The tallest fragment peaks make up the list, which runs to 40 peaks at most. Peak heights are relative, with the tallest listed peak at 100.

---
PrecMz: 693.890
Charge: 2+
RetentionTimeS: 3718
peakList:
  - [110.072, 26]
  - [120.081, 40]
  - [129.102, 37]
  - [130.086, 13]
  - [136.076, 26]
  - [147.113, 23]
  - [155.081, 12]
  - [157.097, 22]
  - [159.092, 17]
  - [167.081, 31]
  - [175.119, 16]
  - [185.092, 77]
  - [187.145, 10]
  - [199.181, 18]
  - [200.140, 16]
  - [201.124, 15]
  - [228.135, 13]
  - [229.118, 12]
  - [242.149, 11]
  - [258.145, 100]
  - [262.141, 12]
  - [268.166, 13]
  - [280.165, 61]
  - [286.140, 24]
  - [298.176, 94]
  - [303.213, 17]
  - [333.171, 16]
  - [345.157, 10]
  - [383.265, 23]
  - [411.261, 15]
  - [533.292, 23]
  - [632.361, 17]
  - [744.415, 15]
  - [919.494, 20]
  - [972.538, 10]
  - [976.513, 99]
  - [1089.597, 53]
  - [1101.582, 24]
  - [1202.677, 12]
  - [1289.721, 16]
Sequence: PSIIGGMVVSIADK
Confidence: 0.99
Modified residues: none
Elemental formula: C61H107N15O19S
Calculated mass: 1385.7588 Da
Matched intensity: 63%
Protein match: Oligomycin sensitivity conferral protein (PSYICH_LOCUS4849, A0A9P0CPJ2)
Protein's organism: Psylliodes chrysocephalus
Precursor neutral mass: 1385.765 Da
Termini: one end was not made by the enzyme
Fragment matches: 129.10 is y1-H2O | 130.09 is y1-NH3 | 147.11 is y1 | 157.10 is a2 | 167.08 is b2-H2O | 185.09 is b2 | 201.12 is int. SI | 228.14 is int. IGG | 262.14 is y2 | 280.17 is b3-H2O | 298.18 is b3 | 333.17 is y3 | 345.16 is int. GGMV | 383.27 is a4 | 411.26 is b4 | 533.29 is y5 | 632.36 is y6 | 919.49 is y9 | 976.51 is y10 | 1089.60 is y11 | 1202.68 is y12 | 1289.72 is y13

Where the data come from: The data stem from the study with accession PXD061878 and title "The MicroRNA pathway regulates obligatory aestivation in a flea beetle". Species sampled: Psylliodes chrysocephalus. Recorded for this sample: material: whole body, adult females (pool of 4). Proteolytic enzyme: trypsin. MS/MS on Q Exactive, fragmentation by HCD.